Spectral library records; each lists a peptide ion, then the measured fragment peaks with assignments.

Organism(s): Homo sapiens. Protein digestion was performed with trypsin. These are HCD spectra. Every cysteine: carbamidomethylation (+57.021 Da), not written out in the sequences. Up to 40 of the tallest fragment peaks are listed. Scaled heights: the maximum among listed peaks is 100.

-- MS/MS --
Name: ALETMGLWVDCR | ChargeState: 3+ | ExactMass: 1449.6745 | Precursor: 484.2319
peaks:
101.071 | 6
104.053 | 5 <immonium M>
110.071 | 10
120.081 | 18
129.102 | 13
130.065 | 31
130.086 | 10
132.081 | 8
136.076 | 9
143.118 | 7
147.112 | 11
157.133 | 100 <a2>
159.091 | 66 <immonium W>
170.060 | 15
175.119 | 6 <y1>
185.128 | 42 <b2>
186.088 | 5
187.087 | 8
251.149 | 6
285.134 | 7
290.116 | 6 <TMG internal>
305.182 | 13
318.122 | 5 <y2-NH3>
335.149 | 78 <y2>
340.199 | 10
359.652 | 11 <y5-NH3 2+>
398.218 | 9
401.147 | 8
418.264 | 7
450.177 | 32 <y3>
487.270 | 6
532.310 | 6
549.244 | 41 <y4>
583.295 | 13
585.271 | 7 <b6-H2O>
600.348 | 8
696.383 | 17
735.320 | 29 <y5>
785.429 | 31
905.428 | 9 <y7>
Confidence: 0.99

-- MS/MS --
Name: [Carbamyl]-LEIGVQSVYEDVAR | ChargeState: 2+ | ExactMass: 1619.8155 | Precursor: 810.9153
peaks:
120.081 | 9
129.102 | 61 <a1>
136.076 | 9 <immonium Y>
147.113 | 9
157.097 | 78 <b1>
175.119 | 29 <y1>
201.124 | 7
215.139 | 17 <EI-CO internal>
225.124 | 8 <EI-H2O internal>
228.135 | 8 <VQ internal>
243.133 | 17 <EI internal>
246.157 | 8 <y2>
258.146 | 8 <a2>
270.146 | 9
286.140 | 94 <b2>
298.140 | 14
300.156 | 9 <EIG internal>
345.225 | 41 <y3>
353.220 | 10
371.229 | 18 <a3>
397.210 | 6
399.224 | 32 <b3>
413.243 | 7
456.245 | 44 <b4>
460.250 | 16 <y4>
483.248 | 9
534.753 | 6
589.294 | 15 <y5>
735.334 | 6 <y6-NH3>
752.358 | 49 <y6>
851.423 | 24 <y7>
920.452 | 6 <y8-H2O>
938.458 | 79 <y8>
1048.506 | 17 <y9-H2O>
1049.489 | 23 <y9-NH3>
1066.517 | 79 <y9>
1165.586 | 19 <y10>
1204.613 | 8
1222.608 | 100 <y11>
1335.692 | 21 <y12>
Confidence: 0.99